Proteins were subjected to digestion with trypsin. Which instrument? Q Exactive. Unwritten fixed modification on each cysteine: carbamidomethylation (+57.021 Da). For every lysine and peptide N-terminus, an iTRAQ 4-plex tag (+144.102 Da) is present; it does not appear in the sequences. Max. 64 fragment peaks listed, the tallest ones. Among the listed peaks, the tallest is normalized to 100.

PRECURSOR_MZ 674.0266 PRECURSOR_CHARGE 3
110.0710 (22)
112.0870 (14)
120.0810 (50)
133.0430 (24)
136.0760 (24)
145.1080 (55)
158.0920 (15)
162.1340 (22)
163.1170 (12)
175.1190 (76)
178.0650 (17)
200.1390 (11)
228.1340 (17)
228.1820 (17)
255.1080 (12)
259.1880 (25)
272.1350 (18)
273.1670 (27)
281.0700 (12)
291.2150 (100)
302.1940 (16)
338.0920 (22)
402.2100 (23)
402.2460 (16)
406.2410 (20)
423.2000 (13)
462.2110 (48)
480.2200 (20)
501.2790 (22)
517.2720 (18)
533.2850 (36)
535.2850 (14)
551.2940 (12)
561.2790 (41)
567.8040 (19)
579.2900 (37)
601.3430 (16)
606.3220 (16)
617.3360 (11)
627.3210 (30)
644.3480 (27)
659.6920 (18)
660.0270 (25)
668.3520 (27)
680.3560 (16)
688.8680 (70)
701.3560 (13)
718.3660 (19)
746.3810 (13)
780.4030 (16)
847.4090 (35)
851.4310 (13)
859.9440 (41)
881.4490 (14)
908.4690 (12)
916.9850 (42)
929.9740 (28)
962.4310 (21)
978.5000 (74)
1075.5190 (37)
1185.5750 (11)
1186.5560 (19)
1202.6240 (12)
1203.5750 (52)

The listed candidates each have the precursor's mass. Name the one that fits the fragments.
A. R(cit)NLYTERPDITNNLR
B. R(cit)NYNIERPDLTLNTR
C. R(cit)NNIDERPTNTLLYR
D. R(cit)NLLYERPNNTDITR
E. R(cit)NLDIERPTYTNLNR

E.

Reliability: 0.90
Ion assignments:
175.1190 → y1
978.5000 → y8
688.8680 → y11^2
145.1080 → tag ion
859.9440 → y14^2
627.3210 → b4-NH3
668.3520 → precursor-NH3^3
644.3480 → b4
136.0760 → Y immonium
567.8040 → y9^2
272.1350 → y2-NH3
780.4030 → y6
302.1940 → b1
402.2460 → y3
680.3560 → y11-NH3^2
158.0920 → y1-NH3
881.4490 → y7
112.0870 → R-NH3 immonium
851.4310 → y14-NH3^2
746.3810 → y12^2
617.3360 → y5